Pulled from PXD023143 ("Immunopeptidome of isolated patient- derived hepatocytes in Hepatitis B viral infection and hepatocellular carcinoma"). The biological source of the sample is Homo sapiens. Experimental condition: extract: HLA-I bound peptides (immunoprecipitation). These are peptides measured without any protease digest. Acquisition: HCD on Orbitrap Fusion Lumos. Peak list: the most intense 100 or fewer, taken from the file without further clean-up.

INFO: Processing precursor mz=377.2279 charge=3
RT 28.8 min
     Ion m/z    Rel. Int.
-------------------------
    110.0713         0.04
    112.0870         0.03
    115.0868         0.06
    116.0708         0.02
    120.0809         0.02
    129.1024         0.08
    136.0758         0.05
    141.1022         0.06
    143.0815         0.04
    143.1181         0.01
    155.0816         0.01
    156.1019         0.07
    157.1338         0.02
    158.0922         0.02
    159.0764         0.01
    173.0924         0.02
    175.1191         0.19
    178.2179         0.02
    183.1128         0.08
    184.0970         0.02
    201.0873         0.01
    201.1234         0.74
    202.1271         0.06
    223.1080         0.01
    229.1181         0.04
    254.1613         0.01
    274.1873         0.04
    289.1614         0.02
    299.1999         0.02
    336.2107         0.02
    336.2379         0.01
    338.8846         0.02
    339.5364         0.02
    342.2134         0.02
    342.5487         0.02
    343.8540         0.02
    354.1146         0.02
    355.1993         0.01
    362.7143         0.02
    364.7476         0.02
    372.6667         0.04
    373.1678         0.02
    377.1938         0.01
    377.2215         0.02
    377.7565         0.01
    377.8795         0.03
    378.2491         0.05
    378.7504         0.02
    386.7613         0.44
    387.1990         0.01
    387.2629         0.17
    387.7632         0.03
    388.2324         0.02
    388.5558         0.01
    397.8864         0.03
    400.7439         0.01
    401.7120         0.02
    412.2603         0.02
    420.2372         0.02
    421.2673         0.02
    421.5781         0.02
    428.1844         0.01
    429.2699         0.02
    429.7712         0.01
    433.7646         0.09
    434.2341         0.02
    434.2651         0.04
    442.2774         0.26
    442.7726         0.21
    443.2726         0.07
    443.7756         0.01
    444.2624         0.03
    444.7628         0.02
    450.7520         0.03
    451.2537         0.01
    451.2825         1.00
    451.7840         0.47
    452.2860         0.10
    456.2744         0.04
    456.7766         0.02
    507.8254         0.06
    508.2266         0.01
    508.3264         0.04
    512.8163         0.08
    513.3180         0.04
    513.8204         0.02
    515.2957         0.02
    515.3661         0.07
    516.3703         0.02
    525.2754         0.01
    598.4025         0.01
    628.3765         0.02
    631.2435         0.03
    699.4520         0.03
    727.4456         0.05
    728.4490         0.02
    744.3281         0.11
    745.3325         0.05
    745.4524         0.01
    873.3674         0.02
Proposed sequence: DIETRKIVR 0.99
Elemental formula: C48H88N16O15
Bonds covered: 7 of 8
From protein: WD repeat-containing protein 36 (WDR36, Q8NI36)
Peak assignments: 112.0870 imm. R-NH3 | 158.0922 y1-NH3 | 175.1191 y1 | 201.1234 a2 | 202.1271 a2 13C | 229.1181 b2 | 274.1873 y2 | 336.2379 y5++ | 338.8846 y8+++ | 386.7613 y6++ | 387.1990 int. ETR | 387.2629 y6++ 13C | 387.7632 y6++ 13C2 | 420.2372 b7-NH3++ | 442.2774 y7-H2O++ | 442.7726 y7-NH3++ | 443.2726 y7-NH3++ 13C | 443.7756 y7-NH3++ 13C2 | 451.2825 y7++ | 451.7840 y7++ 13C | 452.2860 y7++ 13C2 | 507.8254 y8++ | 508.3264 y8++ 13C | 515.2957 int. ETRK | 515.3661 y4 | 516.3703 y4 13C